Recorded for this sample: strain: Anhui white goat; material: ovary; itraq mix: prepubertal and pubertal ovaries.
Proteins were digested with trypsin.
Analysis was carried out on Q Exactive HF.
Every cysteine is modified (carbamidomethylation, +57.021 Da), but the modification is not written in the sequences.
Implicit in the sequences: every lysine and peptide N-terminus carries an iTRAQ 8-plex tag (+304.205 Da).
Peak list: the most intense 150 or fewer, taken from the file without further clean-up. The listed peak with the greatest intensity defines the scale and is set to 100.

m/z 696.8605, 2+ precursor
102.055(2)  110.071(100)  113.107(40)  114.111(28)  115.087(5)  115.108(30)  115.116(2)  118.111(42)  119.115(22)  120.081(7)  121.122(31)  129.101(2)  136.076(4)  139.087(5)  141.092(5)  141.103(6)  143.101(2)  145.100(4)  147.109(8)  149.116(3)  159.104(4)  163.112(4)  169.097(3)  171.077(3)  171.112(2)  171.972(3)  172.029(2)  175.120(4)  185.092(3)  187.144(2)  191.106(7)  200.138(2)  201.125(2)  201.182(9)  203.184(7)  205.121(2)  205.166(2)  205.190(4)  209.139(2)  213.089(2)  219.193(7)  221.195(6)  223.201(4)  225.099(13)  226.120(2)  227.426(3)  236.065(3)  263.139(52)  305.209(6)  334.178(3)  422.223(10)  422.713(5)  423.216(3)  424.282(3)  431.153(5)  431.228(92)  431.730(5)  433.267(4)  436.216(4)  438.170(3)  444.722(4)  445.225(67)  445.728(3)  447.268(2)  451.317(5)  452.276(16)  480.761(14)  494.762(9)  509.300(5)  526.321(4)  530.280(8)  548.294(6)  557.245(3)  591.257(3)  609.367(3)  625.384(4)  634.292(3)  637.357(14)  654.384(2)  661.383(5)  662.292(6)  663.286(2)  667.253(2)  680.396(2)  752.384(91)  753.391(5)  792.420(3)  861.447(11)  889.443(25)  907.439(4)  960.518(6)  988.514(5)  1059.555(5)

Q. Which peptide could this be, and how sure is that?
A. FGQDHVAAPF
Confidence in the match: secure

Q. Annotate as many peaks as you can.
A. 263.139 -> y2, 334.178 -> y3, 452.276 -> b1, 509.300 -> b2, 637.357 -> b3, 752.384 -> b4, 889.443 -> b5, 445.225 -> b5++, 988.514 -> b6, 494.762 -> b6++, 1059.555 -> b7, 530.280 -> b7++, 436.216 -> b5-H2O++, 424.282 -> a1, 609.367 -> a3, 861.447 -> a5, 960.518 -> a6, 141.103 -> int. AP-CO, 169.097 -> int. AP, 171.112 -> int. VA, 438.170 -> int. GQDH, 110.071 -> immonium H, 113.107 -> reporter, 114.111 -> reporter, 115.108 -> reporter, 115.116 -> reporter, 118.111 -> reporter, 119.115 -> reporter, 121.122 -> reporter, 445.728 -> b5++ M+1, 753.391 -> b4 M+1

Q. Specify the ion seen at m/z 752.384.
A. The identity of the m/z 752.384 peak is b4: the first 4 residues (FGQD), charge 1+.

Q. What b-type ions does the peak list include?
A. b1, b2, b3, b4, b5, b6 and b7.

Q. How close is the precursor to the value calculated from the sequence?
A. Since the calculated m/z is 696.8643, the error works out to -5.5 ppm.